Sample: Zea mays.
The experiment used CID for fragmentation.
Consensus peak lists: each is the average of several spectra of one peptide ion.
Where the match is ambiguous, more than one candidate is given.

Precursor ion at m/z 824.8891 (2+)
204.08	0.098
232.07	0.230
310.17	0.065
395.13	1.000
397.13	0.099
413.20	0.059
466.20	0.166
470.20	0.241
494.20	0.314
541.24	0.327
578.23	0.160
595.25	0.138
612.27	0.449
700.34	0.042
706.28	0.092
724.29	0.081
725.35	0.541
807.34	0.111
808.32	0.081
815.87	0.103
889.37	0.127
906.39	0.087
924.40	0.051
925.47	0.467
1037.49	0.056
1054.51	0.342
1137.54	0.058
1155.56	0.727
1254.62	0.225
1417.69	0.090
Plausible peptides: {"C(+57.02)AYVTETVLAAC(+57.02)YK": "99%"}
Modified residues: carbamidomethylation on C1 and carbamidomethylation on C12; Chemical formula: C72H113N17O23S2; Theoretical neutral mass: 1647.7637 Da; Bonds covered: 10 of 13; Source protein: Fructose-bisphosphate aldolase, cytoplasmic isozyme (P08440); Position in protein: 197-210; Organism: Zea mays; Order not shown by the fragments: C1-A2, T7-V8, Y13-K14
Ion assignments: [(395.13, "b3"), (1155.56, "y10"), (725.35, "y6"), (925.47, "y8"), (612.27, "y5"), (1054.51, "y9"), (541.24, "y4"), (494.20, "b4"), (470.20, "y3"), (232.07, "b2"), (1254.62, "y11"), (466.20, "a4"), (595.25, "b5"), (815.87, "parent-H2O^2+"), (204.08, "a2"), (706.28, "b6-H2O"), (1417.69, "y12"), (906.39, "b8-H2O"), (724.29, "b6"), (310.17, "y2"), (1137.54, "y10-H2O"), (1037.49, "b9"), (924.40, "b8"), (700.34, "y12-H2O^2+")]